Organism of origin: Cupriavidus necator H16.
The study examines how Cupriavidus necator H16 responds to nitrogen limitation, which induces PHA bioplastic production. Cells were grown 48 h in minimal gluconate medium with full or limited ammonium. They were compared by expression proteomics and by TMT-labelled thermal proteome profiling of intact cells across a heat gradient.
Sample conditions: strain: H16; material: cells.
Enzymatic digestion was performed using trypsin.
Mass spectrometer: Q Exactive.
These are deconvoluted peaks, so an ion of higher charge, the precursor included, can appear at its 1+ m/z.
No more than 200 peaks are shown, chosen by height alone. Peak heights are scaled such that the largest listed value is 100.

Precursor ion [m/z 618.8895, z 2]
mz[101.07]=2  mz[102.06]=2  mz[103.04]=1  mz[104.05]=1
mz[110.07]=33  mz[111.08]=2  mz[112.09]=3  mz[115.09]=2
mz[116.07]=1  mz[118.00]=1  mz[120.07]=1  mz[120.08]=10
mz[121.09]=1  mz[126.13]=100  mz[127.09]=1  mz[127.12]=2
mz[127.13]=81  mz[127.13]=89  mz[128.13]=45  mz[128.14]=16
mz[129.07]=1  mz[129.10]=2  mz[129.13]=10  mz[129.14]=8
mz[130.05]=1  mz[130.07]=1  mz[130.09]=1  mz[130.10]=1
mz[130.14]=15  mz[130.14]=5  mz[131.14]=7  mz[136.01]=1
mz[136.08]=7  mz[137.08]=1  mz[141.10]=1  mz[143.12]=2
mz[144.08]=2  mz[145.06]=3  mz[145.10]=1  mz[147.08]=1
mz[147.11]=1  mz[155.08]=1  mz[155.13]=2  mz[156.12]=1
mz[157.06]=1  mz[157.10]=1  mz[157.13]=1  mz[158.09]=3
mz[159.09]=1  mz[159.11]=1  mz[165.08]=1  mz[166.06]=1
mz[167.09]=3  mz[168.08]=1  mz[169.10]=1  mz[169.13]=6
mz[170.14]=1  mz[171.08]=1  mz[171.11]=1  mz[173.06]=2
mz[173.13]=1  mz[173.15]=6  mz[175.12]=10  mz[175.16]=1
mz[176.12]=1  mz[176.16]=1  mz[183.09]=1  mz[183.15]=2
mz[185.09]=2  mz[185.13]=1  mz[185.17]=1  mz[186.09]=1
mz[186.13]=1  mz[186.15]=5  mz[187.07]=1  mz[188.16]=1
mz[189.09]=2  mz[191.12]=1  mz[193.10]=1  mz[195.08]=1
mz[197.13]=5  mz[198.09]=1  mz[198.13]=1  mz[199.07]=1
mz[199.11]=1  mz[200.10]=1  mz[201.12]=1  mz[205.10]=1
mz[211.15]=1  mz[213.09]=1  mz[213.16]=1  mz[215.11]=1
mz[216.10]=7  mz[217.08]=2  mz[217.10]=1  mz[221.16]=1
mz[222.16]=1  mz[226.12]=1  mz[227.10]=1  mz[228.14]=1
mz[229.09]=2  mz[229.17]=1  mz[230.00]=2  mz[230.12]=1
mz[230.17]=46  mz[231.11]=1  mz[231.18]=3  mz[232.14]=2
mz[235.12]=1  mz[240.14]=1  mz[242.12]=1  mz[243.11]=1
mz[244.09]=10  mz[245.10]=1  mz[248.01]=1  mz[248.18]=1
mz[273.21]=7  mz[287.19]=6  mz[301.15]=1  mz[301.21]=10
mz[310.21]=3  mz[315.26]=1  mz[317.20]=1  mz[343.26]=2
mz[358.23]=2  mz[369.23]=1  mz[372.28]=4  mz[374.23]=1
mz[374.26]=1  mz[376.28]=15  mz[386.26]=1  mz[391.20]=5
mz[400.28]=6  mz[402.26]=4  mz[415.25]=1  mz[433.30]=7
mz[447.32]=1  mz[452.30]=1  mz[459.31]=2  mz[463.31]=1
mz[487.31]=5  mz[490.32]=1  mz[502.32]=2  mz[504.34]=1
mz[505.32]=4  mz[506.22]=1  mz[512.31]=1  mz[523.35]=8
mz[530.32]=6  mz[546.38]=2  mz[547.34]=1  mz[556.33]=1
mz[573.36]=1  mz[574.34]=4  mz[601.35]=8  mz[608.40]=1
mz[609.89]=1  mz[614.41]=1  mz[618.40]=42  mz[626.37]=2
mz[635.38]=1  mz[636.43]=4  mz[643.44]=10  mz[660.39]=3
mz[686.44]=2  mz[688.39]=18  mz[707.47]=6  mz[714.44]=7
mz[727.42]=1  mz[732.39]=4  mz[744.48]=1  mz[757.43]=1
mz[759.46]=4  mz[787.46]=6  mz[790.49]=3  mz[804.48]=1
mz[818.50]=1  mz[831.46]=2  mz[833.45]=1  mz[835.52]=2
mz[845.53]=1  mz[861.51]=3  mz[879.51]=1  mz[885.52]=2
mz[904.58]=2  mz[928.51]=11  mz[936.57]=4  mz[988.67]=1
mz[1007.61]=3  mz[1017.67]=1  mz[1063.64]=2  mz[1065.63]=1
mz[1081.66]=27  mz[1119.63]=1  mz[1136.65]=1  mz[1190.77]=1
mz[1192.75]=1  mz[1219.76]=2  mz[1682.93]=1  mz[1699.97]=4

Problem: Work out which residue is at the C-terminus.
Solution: Residue: lysine (K).

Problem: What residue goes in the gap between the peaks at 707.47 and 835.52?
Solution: The gap comes to 128.05. The residue that fits is glutamine (Q), residue mass 128.06.

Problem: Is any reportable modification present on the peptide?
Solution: Yes. Modification entry: a TMT 6/10/11-plex tag on the N-terminus and a TMT 6/10/11-plex tag on K7.

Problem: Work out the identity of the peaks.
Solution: 376.28 -> y1; 523.35 -> y2; 636.43 -> y3; 707.47 -> y4; 835.52 -> y5; 936.57 -> y6; 301.21 -> b1; 402.26 -> b2; 530.32 -> b3; 601.35 -> b4; 714.44 -> b5; 861.51 -> b6; 818.50 -> y5-17; 512.31 -> b3-18; 273.21 -> a1; 374.26 -> a2; 502.32 -> a3; 573.36 -> a4; 686.44 -> a5; 609.89 -> p-18^2; 301.15 -> internal TQA; 101.07 -> immonium Q; 120.08 -> immonium F; 230.17 -> tag ion; 126.13 -> reporter; 127.12 -> reporter; 127.13 -> reporter; 127.13 -> reporter; 128.13 -> reporter; 128.14 -> reporter; 129.13 -> reporter; 129.14 -> reporter; 130.14 -> reporter; 130.14 -> reporter; 131.14 -> reporter; 121.09 -> immonium F iso1; 231.18 -> tag ion iso1

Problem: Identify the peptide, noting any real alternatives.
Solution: [TMT6plex]-ATQALFK[TMT6plex]
Certainty: 0.99

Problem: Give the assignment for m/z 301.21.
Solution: The ion observed at m/z 301.21 is b1. It represents the first residue (A), charge 1+.